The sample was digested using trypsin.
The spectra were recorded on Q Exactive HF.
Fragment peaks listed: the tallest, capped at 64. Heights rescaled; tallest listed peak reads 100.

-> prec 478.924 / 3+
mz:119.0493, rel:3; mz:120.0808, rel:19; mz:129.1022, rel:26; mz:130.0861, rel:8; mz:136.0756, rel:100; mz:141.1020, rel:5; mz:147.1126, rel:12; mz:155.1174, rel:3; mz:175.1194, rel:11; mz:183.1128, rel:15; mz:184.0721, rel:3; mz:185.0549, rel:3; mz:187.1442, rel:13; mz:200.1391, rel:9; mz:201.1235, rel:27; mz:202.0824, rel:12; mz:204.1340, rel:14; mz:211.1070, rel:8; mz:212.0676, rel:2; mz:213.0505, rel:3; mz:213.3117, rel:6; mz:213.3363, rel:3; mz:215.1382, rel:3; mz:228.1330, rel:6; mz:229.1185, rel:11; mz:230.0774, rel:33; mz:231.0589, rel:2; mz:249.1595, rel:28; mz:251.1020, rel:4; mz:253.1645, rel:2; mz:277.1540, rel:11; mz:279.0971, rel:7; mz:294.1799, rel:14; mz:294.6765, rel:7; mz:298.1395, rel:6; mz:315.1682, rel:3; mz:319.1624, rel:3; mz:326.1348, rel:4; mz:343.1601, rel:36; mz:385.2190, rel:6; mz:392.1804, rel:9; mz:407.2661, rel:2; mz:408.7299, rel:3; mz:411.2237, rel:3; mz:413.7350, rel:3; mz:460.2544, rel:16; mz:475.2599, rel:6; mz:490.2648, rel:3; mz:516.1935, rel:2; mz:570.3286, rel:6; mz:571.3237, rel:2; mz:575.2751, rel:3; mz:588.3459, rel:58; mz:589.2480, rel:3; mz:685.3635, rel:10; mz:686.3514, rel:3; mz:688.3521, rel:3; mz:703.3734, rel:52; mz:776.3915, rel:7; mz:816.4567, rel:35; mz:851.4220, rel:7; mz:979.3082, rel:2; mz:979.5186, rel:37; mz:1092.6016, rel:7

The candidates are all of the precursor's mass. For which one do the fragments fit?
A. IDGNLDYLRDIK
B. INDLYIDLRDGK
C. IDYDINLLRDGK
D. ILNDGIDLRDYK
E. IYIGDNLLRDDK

B - INDLYIDLRDGK.

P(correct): 0.99
Marked peaks:
  129.1022 y1-H2O
  130.0861 y1-NH3
  136.0756 imm. Y
  147.1126 y1
  200.1391 a2
  201.1235 DL-CO internal
  202.0824 ND-CO internal
  204.1340 y2
  211.1070 b2-NH3
  228.1330 b2
  229.1185 DL internal
  230.0774 ND internal
  249.1595 LY-CO internal
  277.1540 LY internal
  294.6765 y5++
  315.1682 a3
  319.1624 y3
  326.1348 b3-NH3
  343.1601 b3
  385.2190 DLR internal
  392.1804 DLY internal
  408.7299 y7++
  475.2599 y4
  490.2648 y8++
  570.3286 y5-H2O
  571.3237 y5-NH3
  588.3459 y5
  685.3635 y6-H2O
  686.3514 y6-NH3
  703.3734 y6
  816.4567 y7
  979.5186 y8
  1092.6016 y9